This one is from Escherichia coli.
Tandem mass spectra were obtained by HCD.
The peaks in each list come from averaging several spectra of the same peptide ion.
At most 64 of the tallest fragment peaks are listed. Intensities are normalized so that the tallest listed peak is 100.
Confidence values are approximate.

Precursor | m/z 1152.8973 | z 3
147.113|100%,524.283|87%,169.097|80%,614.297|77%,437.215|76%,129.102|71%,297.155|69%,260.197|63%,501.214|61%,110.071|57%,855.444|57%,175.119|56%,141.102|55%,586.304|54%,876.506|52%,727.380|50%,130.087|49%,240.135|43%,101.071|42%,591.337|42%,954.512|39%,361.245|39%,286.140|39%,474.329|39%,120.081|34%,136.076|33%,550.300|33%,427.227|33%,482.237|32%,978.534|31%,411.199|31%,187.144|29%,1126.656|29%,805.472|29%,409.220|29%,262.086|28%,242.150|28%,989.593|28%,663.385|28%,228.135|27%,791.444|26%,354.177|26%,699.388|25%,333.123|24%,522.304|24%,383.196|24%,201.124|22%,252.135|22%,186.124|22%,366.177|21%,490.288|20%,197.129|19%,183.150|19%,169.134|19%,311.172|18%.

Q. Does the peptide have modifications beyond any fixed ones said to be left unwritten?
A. Yes, the peptide has oxidation on M6 and oxidation on M11.

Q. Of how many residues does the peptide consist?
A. It contains 32 residues.

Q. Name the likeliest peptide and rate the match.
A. PAAGGM[Oxidation]LLQVM[Oxidation]PAQNAQQDDFDHLATLTETIK
Probability correct: 99%
Next best: -

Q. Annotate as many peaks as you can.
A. 101.071 (immonium Q), 110.071 (immonium H), 120.081 (immonium F), 129.102 (y1-H2O), 130.087 (y1-NH3), 141.102 (a2), 147.113 (y1), 169.097 (b2), 228.135 (int. QV), 240.135 (b3), 242.150 (int. LQ), 260.197 (y2), 262.086 (int. GGM[Oxidation]), 297.155 (b4), 333.123 (int. AGGM[Oxidation]), 354.177 (b5), 361.245 (y3), 366.177 (int. DHL), 411.199 (int. PAQN), 437.215 (b6-CH4SO), 482.237 (int. PAQNA), 490.288 (y4), 501.214 (b6), 550.300 (b7-CH4SO), 586.304 (a7), 591.337 (y5), 614.297 (b7), 663.385 (b8-CH4SO), 699.388 (a8), 727.380 (b8), 791.444 (b9-CH4SO), 805.472 (y7), 855.444 (b9), 876.506 (y8), 954.512 (b10), 989.593 (y9), 1126.656 (y10)

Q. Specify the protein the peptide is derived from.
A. 33 kDa chaperonin (hslO, P0A6Y5), residues 165 to 196.

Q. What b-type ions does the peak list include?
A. b2, b3, b4, b5, b6, b7, b8, b9 and b10.